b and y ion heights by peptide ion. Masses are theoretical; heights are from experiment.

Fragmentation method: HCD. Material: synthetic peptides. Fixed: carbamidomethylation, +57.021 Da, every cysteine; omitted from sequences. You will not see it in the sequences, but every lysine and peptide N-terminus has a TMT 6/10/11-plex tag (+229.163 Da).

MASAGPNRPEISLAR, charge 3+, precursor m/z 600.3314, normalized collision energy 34
175.12: 62 y1
246.16: 7 y2
361.21: 17 b1
393.23: 20 y7^2
432.25: 8 b2
446.27: 12 y4
507.77: 44 b8^2
519.28: 11 b3
559.36: 29 y5
590.32: 35 b4
620.82: 43 b10^2
647.34: 43 b5
677.36: 19 b11^2
684.37: 12 y13^2
688.40: 10 y6
719.89: 40 y14^2
720.88: 62 b12^2
777.42: 58 b13^2
785.45: 100 y7
812.94: 52 b14^2

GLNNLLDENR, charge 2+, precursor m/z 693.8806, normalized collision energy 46
175.12: 67 y1
287.19: 55 b1
289.16: 59 y2
400.28: 32 b2
418.20: 55 y3
514.32: 59 b3
533.23: 8 y4
628.36: 100 b4
646.32: 5 y5
741.45: 16 b5
759.40: 4 y6
854.53: 3 b6
873.44: 3 y7
969.56: 6 b7
987.49: 2 y8

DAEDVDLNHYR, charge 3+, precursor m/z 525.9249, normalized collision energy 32
175.12: 20 y1
238.12: 9 y3^2
295.15: 8 y4^2
338.18: 14 y2
345.20: 4 b1
351.69: 16 y5^2
409.20: 8 y6^2
416.23: 11 b2
458.74: 13 y7^2
475.24: 23 y3
545.28: 21 b3
589.28: 39 y4
619.80: 4 b9^2
660.30: 100 b4
702.37: 21 y5
759.37: 11 b5
817.40: 33 y6
874.40: 48 b6
916.46: 3 y7
987.48: 5 b7
1031.49: 1 y8
1101.53: 5 b8

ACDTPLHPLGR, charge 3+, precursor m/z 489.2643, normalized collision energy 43
175.12: 53 y1
221.64: 4 y4^2
232.14: 12 y2
290.17: 7 y5^2
301.21: 16 b1
345.22: 14 y3
395.24: 3 y7^2
442.28: 100 y4
461.24: 17 b2
576.26: 79 b3
579.34: 18 y5
677.31: 39 b4
692.42: 7 y6
774.37: 7 b5
789.47: 7 y7
887.45: 7 b6

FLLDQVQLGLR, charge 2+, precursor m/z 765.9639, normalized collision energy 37
175.12: 39 y1
288.20: 3 y2
345.22: 10 y3
377.24: 64 b1
458.31: 9 y4
490.32: 44 b2
586.37: 10 y5
603.41: 26 b3
685.44: 9 y6
718.43: 73 b4
813.49: 100 y7
846.49: 53 b5
928.52: 32 y8
945.56: 29 b6
1041.61: 35 y9
1073.62: 23 b7
1154.69: 44 y10
1186.70: 7 b8
1243.72: 9 b9